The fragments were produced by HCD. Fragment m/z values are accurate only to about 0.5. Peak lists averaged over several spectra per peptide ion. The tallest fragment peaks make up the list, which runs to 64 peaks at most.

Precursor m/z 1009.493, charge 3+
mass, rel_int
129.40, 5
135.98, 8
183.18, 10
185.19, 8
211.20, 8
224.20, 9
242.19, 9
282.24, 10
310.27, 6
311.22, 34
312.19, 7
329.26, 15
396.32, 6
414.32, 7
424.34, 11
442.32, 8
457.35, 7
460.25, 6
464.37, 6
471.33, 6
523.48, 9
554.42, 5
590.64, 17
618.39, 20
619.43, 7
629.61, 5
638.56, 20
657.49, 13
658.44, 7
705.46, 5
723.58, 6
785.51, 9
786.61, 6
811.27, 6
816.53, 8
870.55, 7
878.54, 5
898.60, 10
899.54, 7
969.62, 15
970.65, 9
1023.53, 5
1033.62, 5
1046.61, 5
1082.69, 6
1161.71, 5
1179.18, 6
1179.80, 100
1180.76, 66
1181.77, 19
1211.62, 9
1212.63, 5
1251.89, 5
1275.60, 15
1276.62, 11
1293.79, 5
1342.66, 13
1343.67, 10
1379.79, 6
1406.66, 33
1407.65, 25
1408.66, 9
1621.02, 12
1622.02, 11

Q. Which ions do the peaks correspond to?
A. imm Y (135.98), y2 (310.27), y5++ (329.26), y3 (457.35), b4 (471.33), y10++ (590.64), b5 (618.39), b5 iso1 (619.43), b11++ (638.56), y5 (657.49), y5 iso1 (658.44), y6 (785.51), y6 iso1 (786.61), y15++ (811.27), b7 (816.53), y7 (898.60), y8 (969.62), y8 iso1 (970.65), y9 (1082.69), y10-H2O (1161.71), y10 (1179.80), y10 iso1 (1180.76), b11 (1275.60), b11 iso1 (1276.62), y12 (1379.79), b12 (1406.66), b12 iso1 (1407.65), y15 (1621.02), y15 iso1 (1622.02)

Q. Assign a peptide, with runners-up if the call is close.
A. AVYHM[Oxidation]PTTENDMPSGSIPLALQSLFYK
Confidence: 0.99

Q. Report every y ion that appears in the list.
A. y2, y3, y5, y6, y7, y8, y9, y10, y12 and y15.